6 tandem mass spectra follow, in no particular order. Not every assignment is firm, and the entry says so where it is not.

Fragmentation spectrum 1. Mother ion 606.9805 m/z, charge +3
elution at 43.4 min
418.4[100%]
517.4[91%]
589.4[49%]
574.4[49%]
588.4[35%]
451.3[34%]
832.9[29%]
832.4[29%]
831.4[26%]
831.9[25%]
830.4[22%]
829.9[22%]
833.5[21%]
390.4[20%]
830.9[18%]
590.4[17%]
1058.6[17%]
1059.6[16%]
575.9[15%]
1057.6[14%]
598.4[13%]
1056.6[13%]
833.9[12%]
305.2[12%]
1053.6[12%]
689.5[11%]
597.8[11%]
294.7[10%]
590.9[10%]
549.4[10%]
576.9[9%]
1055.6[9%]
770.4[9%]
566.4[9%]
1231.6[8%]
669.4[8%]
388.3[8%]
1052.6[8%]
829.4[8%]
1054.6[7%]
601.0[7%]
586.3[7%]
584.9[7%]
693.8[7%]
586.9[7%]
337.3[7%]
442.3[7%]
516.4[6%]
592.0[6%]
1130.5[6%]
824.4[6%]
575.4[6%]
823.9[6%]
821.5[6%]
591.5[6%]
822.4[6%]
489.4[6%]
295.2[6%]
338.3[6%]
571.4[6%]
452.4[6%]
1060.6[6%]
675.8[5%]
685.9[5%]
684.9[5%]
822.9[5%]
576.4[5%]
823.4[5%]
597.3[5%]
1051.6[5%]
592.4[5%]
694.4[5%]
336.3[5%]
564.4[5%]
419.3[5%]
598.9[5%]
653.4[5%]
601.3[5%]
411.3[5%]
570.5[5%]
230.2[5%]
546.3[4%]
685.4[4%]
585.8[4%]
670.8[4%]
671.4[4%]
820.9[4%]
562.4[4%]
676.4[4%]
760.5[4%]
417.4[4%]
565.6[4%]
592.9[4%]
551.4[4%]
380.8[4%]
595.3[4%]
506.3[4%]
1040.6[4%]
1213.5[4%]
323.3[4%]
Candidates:
- [TMTpro]-NSYTC[Carbamidomethyl]EATHK[TMTpro]	99%
Matched peaks:
y2 2+ 294.7
y1 451.3
y1 iso1 452.4
b2 506.3
y7 2+ 575.9
y2 588.4
b3 669.4
y3-H2O 671.4
b9 2+ 684.9
y3 689.5
y4 760.5
b4 770.4
b7 1130.5
b8 1231.6

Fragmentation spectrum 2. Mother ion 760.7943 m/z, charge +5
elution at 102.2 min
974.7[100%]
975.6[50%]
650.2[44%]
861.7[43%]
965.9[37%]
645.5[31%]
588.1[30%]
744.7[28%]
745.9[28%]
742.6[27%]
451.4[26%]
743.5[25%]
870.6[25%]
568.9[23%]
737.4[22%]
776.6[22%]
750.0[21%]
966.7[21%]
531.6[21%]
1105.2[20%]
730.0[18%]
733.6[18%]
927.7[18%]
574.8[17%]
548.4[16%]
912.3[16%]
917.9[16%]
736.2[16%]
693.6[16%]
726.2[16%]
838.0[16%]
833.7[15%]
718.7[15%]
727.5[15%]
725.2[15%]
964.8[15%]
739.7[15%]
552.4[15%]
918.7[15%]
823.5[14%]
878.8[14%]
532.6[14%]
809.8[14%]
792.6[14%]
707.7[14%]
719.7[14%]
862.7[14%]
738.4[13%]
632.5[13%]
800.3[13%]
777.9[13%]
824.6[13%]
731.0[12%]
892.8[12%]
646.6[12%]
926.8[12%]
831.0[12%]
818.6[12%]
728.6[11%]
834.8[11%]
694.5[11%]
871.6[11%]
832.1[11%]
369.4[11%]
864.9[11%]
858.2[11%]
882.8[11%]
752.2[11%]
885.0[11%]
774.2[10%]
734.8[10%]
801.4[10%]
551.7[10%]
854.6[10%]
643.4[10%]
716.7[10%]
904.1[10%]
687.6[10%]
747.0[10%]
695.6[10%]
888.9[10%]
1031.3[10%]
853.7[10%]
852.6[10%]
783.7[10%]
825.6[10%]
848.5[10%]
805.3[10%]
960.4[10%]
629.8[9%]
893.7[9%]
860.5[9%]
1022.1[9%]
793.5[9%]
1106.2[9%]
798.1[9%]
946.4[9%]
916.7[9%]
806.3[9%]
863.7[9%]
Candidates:
- [TMTpro]-K[TMTpro]PNIIN[Deamidated]FDTSLPTSHTYLGADMEEFHGR	30%
- [TMTpro]-K[TMTpro]PN[Deamidated]IINFDTSLPTSHTYLGADMEEFHGR	30%
- [TMTpro]-K[TMTpro]PNIINFDTSLPTSHTYLGADMEEFHGR isolated at M+1	25%
Matched peaks under the best match:
y3 or b1 2+ 369.4
b5 2+ 588.1
b6 2+ or y5 645.5
y17 3+ 650.2
b1 737.4
b1 iso1 738.4
y17 2+ 974.7

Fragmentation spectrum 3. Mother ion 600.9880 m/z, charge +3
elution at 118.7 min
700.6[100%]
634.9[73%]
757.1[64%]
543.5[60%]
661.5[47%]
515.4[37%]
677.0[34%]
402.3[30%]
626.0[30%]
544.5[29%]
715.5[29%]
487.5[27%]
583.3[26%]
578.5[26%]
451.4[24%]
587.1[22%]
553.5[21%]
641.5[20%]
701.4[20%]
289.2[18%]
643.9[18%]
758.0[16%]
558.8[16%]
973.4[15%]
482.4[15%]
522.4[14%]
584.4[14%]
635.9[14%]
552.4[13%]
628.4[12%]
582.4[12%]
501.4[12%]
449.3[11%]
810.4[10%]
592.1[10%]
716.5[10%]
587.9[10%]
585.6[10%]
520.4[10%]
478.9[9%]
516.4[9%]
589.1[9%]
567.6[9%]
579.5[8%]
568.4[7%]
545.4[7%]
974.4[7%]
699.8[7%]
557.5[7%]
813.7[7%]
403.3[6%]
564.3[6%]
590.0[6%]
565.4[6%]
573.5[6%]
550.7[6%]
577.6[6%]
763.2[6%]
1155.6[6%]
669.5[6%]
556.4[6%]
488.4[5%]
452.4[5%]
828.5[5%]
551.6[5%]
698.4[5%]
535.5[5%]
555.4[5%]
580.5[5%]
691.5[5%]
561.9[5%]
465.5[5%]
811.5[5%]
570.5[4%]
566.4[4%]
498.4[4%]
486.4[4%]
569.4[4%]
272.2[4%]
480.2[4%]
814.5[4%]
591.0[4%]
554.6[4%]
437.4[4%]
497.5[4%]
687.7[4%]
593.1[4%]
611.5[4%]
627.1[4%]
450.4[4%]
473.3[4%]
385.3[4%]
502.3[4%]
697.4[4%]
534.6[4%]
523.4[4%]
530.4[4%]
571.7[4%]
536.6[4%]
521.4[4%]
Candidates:
- [TMTpro]-C[Carbamidomethyl]TEDYLSLILNR	99%
Matched peaks:
y2-NH3 272.2
y2 289.2
y3 402.3
y3 iso1 403.3
y8-H2O 2+ or b5 2+ 487.5
y4 515.4
y4 iso1 516.4
b6 2+ 543.5
b7-H2O 2+ 578.5
y5 628.4
b8-H2O 2+ 634.9
b8 2+ 643.9
b9 2+ 700.6
y6 715.5
y6 iso1 716.5
b10 2+ 757.1
b4 810.4
y7 828.5
b5 973.4
b5 iso1 974.4
b7-H2O 1155.6

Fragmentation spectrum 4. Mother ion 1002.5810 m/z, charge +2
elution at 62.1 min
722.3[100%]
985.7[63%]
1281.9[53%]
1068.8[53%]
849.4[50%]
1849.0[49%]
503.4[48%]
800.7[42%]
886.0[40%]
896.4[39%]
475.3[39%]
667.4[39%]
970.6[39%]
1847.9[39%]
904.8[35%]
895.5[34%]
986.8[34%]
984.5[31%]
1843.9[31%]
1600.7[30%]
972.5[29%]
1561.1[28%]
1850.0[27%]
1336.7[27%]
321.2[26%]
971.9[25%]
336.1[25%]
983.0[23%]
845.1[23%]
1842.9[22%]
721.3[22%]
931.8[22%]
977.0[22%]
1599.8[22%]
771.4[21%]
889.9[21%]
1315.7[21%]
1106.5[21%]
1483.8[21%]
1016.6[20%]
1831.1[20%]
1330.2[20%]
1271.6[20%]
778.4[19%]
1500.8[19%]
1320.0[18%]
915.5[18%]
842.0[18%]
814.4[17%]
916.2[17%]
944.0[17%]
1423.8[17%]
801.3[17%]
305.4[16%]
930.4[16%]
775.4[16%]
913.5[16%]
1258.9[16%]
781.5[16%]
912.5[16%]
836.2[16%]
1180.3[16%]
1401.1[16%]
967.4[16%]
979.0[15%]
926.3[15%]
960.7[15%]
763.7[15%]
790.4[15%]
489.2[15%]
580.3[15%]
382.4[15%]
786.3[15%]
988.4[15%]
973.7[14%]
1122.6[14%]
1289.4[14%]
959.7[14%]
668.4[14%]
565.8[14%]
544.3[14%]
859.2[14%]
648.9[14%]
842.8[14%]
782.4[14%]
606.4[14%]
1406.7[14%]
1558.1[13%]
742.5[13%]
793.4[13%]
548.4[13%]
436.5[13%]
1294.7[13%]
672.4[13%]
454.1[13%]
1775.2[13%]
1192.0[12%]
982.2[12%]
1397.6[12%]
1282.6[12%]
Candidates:
- [TMTpro]-VVANSK[TMTpro]ESYELR isolated at M+1	95%
Matched peaks:
a2 475.3
b2 503.4
y4 580.3
y5 667.4
y5 iso1 668.4
b5 775.4
y6-H2O 778.4
y11 2+ 800.7
y8 1315.7
b7 1336.7
b8 1423.8
y10 1500.8
y11 1599.8

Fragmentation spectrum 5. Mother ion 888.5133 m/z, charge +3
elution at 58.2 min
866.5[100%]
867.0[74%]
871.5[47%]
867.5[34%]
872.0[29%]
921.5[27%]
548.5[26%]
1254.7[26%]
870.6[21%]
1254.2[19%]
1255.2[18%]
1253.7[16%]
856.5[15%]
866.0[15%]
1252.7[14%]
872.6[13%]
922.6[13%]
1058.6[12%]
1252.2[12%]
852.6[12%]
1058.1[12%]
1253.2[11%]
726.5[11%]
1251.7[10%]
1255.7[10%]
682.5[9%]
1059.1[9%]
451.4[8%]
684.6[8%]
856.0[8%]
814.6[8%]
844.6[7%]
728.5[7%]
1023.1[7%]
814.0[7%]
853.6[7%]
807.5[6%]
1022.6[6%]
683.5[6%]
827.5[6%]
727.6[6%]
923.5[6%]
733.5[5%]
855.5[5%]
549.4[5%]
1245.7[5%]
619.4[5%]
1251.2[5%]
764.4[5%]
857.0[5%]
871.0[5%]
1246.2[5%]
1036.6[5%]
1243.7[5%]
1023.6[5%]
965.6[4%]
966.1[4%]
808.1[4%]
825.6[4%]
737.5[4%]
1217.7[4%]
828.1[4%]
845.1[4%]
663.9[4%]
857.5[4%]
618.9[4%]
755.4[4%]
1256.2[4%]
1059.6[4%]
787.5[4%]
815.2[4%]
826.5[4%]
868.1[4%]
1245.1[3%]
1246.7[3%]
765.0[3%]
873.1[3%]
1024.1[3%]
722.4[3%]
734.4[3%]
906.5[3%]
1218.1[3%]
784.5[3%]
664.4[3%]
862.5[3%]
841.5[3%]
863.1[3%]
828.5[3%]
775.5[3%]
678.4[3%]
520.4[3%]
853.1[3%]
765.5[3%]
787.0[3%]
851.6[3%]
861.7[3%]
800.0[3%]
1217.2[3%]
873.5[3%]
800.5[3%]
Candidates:
- [TMTpro]-K[TMTpro]DENK[TMTpro]VDGMNAPK[TMTpro] isolated at M+1	60%
- [TMTpro]-K[TMTpro]DEN[Deamidated]K[TMTpro]VDGMNAPK[TMTpro]	25%
- something unlisted	15%
Matched peaks under the best match:
y1 451.4
y2 548.5
y2 iso1 549.4
y3 619.4
y4 733.5
y4 iso1 734.4
b1 737.5
b2 852.6
b7 2+ 871.5
y6 921.5
y6 iso1 922.6
y7 1036.6
b11 2+ 1058.1

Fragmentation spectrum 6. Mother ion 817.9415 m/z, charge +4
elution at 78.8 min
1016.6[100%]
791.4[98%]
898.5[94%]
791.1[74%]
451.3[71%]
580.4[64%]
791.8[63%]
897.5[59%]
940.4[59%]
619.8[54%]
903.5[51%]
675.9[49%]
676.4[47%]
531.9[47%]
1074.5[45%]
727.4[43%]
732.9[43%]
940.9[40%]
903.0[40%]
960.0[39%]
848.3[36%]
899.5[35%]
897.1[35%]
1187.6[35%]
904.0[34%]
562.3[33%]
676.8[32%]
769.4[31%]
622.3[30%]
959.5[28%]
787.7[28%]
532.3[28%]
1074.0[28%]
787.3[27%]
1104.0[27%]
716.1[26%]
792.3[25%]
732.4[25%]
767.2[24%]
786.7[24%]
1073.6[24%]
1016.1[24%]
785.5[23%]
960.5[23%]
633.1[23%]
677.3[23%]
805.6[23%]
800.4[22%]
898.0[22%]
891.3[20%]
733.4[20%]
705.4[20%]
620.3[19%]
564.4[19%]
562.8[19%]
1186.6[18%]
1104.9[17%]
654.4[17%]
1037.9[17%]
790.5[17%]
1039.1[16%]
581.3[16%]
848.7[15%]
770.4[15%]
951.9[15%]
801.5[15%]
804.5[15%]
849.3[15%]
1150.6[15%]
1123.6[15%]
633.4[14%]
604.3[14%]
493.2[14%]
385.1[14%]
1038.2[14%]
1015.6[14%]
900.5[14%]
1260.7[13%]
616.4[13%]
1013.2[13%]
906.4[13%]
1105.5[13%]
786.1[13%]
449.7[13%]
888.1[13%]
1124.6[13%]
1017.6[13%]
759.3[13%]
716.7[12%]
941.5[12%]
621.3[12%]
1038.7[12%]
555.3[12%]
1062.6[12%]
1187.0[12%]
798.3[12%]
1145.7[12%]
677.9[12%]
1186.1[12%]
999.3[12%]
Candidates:
- [TMTpro]-HLVDEPQN[Deamidated]LIK[TMTpro]QNC[Carbamidomethyl]DQFEK[TMTpro]	60%
- [TMTpro]-HLVDEPQ[Deamidated]NLIK[TMTpro]QNC[Carbamidomethyl]DQFEK[TMTpro]	25%
- [TMTpro]-HLVDEPQNLIK[TMTpro]Q[Deamidated]NC[Carbamidomethyl]DQFEK[TMTpro]	5%
Positional isomers that this scan does not fully resolve.
Matched peaks under the best match:
y1 451.3
b2 555.3
y2 580.4
y2 iso1 581.3
b8 2+ 619.8
b3 654.4
b9 2+ 676.4
y3 727.4
b10 2+ 732.9
b4 769.4
b4 iso1 770.4
y14 3+ 791.4
b16 3+ 848.3
b17 3+ 897.5
b5 898.5
b5 iso1 899.5
y9 2+ 903.0
b18 3+ or b11-H2O 2+ 940.4
y10 2+ 960.0
b12 2+ 1013.2
y11 2+ 1016.1
y12 2+ 1073.6
b7 1123.6
b7 iso1 1124.6
y14 2+ 1186.1

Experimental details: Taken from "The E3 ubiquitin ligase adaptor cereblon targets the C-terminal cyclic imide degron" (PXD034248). In terms of species, the sample is from Homo sapiens. The study asks whether C-terminal cyclic imides, formed by cyclization of glutamine or asparagine, act as degrons recognized by the thalidomide-binding domain of cereblon (CRBN). Proteomics covered immunoprecipitated proteins (TMT-labelled), a recombinant protein analysed by full scan, and ubiquitylation site identification. The proteins had been digested by trypsin. Acquired with CID fragmentation. Fragment masses are of low resolution, good to about 0.5 m/z.